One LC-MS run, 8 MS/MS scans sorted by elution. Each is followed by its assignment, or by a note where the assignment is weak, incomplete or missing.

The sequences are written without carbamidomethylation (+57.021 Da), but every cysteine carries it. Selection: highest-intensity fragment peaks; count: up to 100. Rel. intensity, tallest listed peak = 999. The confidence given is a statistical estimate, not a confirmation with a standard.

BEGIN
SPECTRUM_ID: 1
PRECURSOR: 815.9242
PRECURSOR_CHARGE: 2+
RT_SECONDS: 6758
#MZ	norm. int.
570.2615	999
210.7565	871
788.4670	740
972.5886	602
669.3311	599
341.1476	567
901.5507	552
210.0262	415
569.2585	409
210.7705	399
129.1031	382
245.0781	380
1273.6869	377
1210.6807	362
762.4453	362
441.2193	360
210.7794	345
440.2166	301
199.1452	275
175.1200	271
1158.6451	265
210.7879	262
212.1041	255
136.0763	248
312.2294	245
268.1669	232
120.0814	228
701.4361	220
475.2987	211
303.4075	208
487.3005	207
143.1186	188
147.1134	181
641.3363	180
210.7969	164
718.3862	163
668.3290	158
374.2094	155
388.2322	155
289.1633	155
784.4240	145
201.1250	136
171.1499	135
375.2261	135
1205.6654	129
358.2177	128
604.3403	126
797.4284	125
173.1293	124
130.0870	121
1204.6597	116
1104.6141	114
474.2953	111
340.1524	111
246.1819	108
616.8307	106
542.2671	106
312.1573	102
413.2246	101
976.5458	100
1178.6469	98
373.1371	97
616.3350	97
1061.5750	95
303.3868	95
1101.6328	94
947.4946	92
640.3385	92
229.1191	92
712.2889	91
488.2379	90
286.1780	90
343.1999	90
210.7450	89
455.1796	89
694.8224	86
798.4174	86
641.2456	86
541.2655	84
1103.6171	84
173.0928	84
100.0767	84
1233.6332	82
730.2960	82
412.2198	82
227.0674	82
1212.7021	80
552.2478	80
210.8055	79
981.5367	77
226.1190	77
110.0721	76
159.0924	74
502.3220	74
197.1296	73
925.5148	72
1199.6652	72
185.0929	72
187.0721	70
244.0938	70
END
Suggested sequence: EDIDGEALSTLVVNR
Est. probability: 99%
Share of listed intensity explained: 25% | Protein match: Heat shock protein 60A (Hsp60A, O02649) | Precursor neutral mass: 1629.834 Da
Labelled peaks:
  175.1200 y1
  289.1633 y2
  388.2322 y3
  487.3005 y4
  701.4361 y6
  788.4670 y7
  901.5507 y8
  972.5886 y9
  1101.6328 y10
  1158.6451 y11
  1273.6869 y12
  245.0781 b2
  730.2960 b7
  227.0674 b2-H2O
  340.1524 b3-H2O
  455.1796 b4-H2O
  641.2456 b6-H2O
  712.2889 b7-H2O
  312.2294 int(LVV)
  373.1371 int(DGEA)

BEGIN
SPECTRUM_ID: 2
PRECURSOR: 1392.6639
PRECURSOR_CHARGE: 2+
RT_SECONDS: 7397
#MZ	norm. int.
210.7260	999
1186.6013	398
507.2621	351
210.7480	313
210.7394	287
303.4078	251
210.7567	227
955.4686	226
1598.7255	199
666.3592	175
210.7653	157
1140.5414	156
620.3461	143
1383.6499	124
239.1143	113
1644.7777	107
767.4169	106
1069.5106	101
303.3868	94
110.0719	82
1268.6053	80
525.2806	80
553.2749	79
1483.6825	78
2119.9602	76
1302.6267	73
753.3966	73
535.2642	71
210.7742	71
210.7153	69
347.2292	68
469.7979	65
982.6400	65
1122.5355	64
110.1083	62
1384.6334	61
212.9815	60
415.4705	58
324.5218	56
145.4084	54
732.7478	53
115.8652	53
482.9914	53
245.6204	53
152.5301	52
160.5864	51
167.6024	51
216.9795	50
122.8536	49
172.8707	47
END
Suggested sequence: HTGSGILSMANAGANTN[Deamidated]GSQFFICTVK
Est. probability: 95%
Share of listed intensity explained: 44% | Precursor neutral mass: 2783.313 Da
Labelled peaks:
  347.2292 y3
  507.2621 y4
  620.3461 y5
  767.4169 y6
  1186.6013 y10
  1644.7777 y15
  239.1143 b2
  553.2749 b6
  666.3592 b7
  753.3966 b8
  955.4686 b10
  1069.5106 b11
  1140.5414 b12
  1268.6053 b14
  1483.6825 b16
  1598.7255 b17
  535.2642 b6-H2O
  1122.5355 b12-H2O
  525.2806 a6
  1383.6499 precursor-H2O(2+)
  110.0719 immonium H

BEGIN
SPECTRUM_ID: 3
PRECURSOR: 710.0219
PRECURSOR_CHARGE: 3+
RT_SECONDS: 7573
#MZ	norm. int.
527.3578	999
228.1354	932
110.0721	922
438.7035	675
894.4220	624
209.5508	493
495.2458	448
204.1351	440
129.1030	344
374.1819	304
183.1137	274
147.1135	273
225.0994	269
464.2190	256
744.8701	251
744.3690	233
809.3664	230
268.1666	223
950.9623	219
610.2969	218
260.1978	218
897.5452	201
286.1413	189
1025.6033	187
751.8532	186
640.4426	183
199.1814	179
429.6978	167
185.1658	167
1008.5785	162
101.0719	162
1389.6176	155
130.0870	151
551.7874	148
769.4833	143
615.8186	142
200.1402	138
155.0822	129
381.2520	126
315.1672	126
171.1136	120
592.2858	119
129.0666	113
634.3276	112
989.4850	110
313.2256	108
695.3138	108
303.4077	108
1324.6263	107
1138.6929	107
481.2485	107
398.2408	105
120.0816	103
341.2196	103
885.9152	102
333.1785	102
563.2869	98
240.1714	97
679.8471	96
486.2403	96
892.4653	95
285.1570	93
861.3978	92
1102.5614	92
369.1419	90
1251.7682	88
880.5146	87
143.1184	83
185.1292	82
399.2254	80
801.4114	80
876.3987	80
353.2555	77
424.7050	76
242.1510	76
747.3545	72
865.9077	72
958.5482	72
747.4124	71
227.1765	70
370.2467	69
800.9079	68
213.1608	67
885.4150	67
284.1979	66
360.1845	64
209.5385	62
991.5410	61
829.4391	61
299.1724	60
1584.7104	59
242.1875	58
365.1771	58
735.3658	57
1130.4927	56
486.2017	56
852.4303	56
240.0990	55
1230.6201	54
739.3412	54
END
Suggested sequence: unassigned
Precursor neutral mass: 2127.044 Da

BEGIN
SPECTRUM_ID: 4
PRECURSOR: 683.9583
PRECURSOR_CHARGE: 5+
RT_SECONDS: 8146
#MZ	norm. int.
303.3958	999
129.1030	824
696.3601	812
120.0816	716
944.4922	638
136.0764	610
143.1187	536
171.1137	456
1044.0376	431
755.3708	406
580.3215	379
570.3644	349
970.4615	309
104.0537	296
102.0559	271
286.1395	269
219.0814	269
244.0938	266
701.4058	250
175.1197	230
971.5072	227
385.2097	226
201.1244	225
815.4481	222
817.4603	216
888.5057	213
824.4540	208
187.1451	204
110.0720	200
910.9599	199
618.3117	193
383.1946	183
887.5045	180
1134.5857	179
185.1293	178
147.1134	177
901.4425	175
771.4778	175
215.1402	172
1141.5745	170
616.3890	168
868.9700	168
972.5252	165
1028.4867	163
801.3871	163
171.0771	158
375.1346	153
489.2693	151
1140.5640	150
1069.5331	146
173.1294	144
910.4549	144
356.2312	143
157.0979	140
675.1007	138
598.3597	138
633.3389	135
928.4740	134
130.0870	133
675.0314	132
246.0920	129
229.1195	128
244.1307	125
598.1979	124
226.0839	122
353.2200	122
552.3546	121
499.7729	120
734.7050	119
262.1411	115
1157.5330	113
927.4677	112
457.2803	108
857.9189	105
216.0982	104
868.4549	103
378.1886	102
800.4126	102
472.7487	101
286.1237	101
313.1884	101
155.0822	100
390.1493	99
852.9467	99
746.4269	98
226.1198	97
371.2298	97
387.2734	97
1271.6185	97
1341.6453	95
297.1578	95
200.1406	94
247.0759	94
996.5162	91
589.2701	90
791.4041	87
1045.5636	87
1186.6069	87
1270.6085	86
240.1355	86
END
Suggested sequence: AKGVTIMNEVGLDPGIDHLLALECIHEVQDK at M+1
Est. probability: 99%
Share of listed intensity explained: 44% | Precursor neutral mass: 3414.755 Da (M+1 peak)
Labelled peaks:
  147.1134 y1
  262.1411 y2
  489.2693 y4
  618.3117 y5
  755.3708 y6
  378.1886 y6(2+)
  868.4549 y7
  1028.4867 y8
  1157.5330 y9
  1270.6085 y10
  1341.6453 y11
  852.9467 y14(2+)
  910.4549 y15(2+)
  1044.0376 y18(2+)
  696.3601 y18(3+)
  734.7050 y19(3+)
  1186.6069 y21(2+)
  791.4041 y21(3+)
  200.1406 b2
  356.2312 b4
  457.2803 b5
  570.3644 b6
  701.4058 b7
  815.4481 b8
  944.4922 b9
  472.7487 b9(2+)
  129.1030 y1-H2O
  130.0870 y1-NH3
  244.1307 y2-H2O
  240.1355 b3-NH3
  552.3546 b6-H2O
  927.4677 b9-NH3
  286.1395 int(EVG)
  371.2298 int(GVTI)
  375.1346 int(MNE)
  383.1946 int(GLDP)
  385.2097 int(VGLD)
  633.3389 int(PGIDHL)
  102.0559 immonium E
  104.0537 immonium M
  110.0720 immonium H
  910.9599 y15(2+) 13C
  928.4740 b9-NH3 13C
  1271.6185 y10 13C

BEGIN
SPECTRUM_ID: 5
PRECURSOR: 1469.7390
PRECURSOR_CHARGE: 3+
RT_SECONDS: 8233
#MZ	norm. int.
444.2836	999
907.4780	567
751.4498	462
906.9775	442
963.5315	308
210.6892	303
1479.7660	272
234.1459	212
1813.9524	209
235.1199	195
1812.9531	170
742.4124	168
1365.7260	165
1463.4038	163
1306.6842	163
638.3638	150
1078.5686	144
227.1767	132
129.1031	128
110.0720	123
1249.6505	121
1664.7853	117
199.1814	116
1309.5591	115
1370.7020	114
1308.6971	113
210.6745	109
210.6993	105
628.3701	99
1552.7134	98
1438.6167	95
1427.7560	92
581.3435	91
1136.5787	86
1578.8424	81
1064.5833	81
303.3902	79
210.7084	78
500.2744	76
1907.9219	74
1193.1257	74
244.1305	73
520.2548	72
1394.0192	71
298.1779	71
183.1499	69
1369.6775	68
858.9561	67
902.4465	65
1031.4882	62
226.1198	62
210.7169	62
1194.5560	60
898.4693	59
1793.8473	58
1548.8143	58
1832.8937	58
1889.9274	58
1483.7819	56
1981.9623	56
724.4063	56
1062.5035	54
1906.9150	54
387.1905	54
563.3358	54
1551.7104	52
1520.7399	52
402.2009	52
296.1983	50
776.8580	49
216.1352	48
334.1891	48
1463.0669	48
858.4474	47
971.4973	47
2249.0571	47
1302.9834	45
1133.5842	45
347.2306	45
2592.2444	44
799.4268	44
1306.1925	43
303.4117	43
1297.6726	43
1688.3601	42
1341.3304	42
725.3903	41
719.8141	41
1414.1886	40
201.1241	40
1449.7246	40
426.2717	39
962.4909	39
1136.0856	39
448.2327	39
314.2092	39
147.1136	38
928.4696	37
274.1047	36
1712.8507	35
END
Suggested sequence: ILSADKNCEYDELIEINLDTLEPHVNGPFTPDLGHPISK at M+3
Est. probability: 98%
Share of listed intensity explained: 80% | Protein match: Aconitate hydratase, mitochondrial (mAcon1, Q9VIE8) | Precursor neutral mass: 4406.195 Da (M+3 peak)
Labelled peaks:
  147.1136 y1
  234.1459 y2
  347.2306 y3
  444.2836 y4
  581.3435 y5
  638.3638 y6
  751.4498 y7
  963.5315 y9
  1064.5833 y10
  1308.6971 y12
  1365.7260 y13
  1479.7660 y14
  1578.8424 y15
  858.4474 y16(2+)
  1812.9531 y17
  906.9775 y17(2+)
  971.4973 y18(2+)
  1078.5686 y20(2+)
  1136.0856 y21(2+)
  1249.6505 y23(2+)
  1306.1925 y24(2+)
  1370.7020 y25(2+)
  1483.7819 y27(2+)
  227.1767 b2
  314.2092 b3
  500.2744 b5
  628.3701 b6
  742.4124 b7
  902.4465 b8
  1031.4882 b9
  1194.5560 b10
  1438.6167 b12
  719.8141 b12(2+)
  1551.7104 b13
  1664.7853 b14
  1793.8473 b15
  1906.9150 b16
  2249.0571 b19
  2592.2444 b22
  129.1031 y1-H2O
  216.1352 y2-H2O
  426.2717 y4-H2O
  563.3358 y5-H2O
  898.4693 y17-NH3(2+)
  962.4909 y18-H2O(2+)
  1297.6726 y24-NH3(2+)
  296.1983 b3-H2O
  724.4063 b7-H2O
  725.3903 b7-NH3
  199.1814 a2
  1463.0669 precursor-NH3(3+)
  201.1241 int(LS)
  235.1199 int(PH)
  244.1305 int(DK)
  274.1047 int(SAD)
  298.1779 int(PIS)
  334.1891 int(PHV)
  387.1905 int(LSAD)
  402.2009 int(SADK)
  448.2327 int(PHVN)
  520.2548 int(PDLGH)
  110.0720 immonium H
  858.9561 y16(2+) 13C
  907.4780 y17(2+) 13C
  1136.5787 y21(2+) 13C
  1306.6842 y24(2+) 13C
  1463.4038 precursor-NH3(3+) 13C
  1552.7134 b13 13C
  1813.9524 y17 13C
  1907.9219 b16 13C

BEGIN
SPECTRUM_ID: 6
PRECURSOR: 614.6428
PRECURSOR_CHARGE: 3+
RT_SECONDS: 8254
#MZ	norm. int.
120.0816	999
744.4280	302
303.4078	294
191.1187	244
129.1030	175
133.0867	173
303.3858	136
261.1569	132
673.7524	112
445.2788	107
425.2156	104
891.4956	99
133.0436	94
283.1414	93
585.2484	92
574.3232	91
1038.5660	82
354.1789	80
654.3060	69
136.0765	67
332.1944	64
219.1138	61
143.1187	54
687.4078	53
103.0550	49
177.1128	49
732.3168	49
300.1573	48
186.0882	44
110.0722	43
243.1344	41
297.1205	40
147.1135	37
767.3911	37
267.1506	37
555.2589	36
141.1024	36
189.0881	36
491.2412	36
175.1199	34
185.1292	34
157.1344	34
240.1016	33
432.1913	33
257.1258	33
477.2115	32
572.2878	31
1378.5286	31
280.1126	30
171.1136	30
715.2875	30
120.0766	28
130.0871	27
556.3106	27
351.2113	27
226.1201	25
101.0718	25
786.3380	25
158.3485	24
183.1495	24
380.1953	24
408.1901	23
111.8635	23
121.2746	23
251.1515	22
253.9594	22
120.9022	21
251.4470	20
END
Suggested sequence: AFPANAACFFGIELANK at M+1
Est. probability: 98%
Share of listed intensity explained: 65% | Protein match: Congested-like trachea protein (colt, Q9VQG4) | Precursor neutral mass: 1840.907 Da (M+1 peak)
Labelled peaks:
  147.1135 y1
  261.1569 y2
  332.1944 y3
  445.2788 y4
  574.3232 y5
  687.4078 y6
  744.4280 y7
  891.4956 y8
  1038.5660 y9
  219.1138 b2
  572.2878 b6
  129.1030 y1-H2O
  130.0871 y1-NH3
  556.3106 y5-H2O
  555.2589 b6-NH3
  191.1187 a2
  143.1187 int(GI-CO)
  157.1344 int(LA-CO)
  171.1136 int(GI)
  185.1292 int(LA)
  186.0882 int(AN)
  243.1344 int(IE)
  257.1258 int(ANA)
  283.1414 int(PAN)
  300.1573 int(GIE)
  354.1789 int(PANA)
  425.2156 int(PANAA)
  585.2484 int(PANAAC)
  120.0816 immonium F
  133.0436 immonium C(cam)

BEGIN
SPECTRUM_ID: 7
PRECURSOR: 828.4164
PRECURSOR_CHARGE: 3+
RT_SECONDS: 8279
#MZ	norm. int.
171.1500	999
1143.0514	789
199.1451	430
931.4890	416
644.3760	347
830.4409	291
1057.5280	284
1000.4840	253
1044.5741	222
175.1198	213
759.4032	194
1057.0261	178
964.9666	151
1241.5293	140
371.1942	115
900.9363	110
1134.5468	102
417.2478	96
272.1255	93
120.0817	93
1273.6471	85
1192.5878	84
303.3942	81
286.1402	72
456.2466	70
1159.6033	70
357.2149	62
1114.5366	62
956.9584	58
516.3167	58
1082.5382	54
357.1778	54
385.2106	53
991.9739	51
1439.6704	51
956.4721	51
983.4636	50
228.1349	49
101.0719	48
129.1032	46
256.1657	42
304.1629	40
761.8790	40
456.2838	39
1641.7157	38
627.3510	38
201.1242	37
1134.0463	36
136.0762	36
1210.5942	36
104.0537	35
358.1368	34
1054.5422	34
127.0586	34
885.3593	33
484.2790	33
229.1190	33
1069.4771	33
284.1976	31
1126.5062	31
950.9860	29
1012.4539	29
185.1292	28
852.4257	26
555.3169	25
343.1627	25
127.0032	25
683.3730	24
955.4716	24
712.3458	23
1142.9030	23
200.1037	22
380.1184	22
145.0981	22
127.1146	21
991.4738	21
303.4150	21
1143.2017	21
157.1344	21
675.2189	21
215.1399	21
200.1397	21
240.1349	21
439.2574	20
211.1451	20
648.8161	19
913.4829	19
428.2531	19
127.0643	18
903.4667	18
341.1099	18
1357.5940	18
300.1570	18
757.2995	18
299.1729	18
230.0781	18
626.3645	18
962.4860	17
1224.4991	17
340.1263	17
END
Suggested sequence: unassigned
Precursor neutral mass: 2482.227 Da

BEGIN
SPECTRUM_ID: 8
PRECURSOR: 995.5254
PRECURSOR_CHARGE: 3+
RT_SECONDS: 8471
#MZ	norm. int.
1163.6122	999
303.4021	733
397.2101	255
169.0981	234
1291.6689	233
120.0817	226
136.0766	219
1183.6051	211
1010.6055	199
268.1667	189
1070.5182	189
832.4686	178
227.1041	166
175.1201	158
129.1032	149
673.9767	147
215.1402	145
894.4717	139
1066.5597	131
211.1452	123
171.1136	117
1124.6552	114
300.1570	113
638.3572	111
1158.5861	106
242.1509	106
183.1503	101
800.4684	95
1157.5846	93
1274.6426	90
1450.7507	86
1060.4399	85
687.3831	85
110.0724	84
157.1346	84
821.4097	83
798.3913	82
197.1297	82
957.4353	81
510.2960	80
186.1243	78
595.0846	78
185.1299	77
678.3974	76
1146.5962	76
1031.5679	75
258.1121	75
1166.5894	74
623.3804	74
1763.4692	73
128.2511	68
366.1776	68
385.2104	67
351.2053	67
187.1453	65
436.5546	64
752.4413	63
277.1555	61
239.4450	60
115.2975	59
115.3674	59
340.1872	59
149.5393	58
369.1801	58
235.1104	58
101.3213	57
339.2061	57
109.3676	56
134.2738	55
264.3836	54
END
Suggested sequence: GPPDSQDLFILPAVEIQPTASEAFTAIR at M+1
Est. probability: 90%
Share of listed intensity explained: 38% | Precursor neutral mass: 2983.554 Da (M+1 peak)
Labelled peaks:
  175.1201 y1
  678.3974 y6
  894.4717 y8
  1066.5597 y10
  1163.6122 y11
  1291.6689 y12
  957.4353 b9
  1070.5182 b10
  1183.6051 b11
  1274.6426 y12-NH3
  268.1667 int(PAV)
  300.1570 int(AVE)
  339.2061 int(IQP)
  397.2101 int(PAVE)
  510.2960 int(PAVEI)
  638.3572 int(PAVEIQ)
  120.0817 immonium F

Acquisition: Sample source (organism): Drosophila melanogaster. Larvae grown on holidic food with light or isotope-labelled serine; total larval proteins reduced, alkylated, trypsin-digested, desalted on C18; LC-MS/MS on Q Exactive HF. Protease: trypsin. The peptide ions were fragmented by HCD.